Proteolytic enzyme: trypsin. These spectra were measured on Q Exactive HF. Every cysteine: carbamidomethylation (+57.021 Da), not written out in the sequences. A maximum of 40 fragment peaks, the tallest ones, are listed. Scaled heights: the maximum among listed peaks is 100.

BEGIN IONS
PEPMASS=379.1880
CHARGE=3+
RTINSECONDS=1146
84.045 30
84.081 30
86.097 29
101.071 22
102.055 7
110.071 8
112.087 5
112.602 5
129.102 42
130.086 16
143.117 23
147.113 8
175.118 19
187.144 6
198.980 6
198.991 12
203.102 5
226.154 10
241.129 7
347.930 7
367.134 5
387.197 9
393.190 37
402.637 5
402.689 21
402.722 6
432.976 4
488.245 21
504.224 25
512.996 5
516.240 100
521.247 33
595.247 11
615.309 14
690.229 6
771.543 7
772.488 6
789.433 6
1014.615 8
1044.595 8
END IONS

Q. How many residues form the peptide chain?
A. A total of 9 residues.

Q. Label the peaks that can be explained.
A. immonium E-H2O 84.05, immonium Q 101.07, immonium E 102.06, immonium R-NH3 112.09, y1 175.12, b2-NH3 241.13, b3 387.20, y3 393.19, a4 488.25, y4-NH3 504.22, b4 516.24, y4 521.25, b5 615.31

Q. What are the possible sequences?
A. TREEVQSMR (near certain)

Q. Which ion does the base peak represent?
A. Identity of m/z 516.240: b4 - the first 4 residues (TREE), charge 1+.

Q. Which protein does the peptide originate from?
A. Pyruvate dehydrogenase E1 component subunit alpha (G4VT40), residues 302 to 310; number of other genes with the same peptide: 1.

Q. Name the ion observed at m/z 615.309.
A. Peak m/z 615.309 -> b5: the first 5 residues (TREEV), charge 1+.

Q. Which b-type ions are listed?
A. b3, b4 and b5.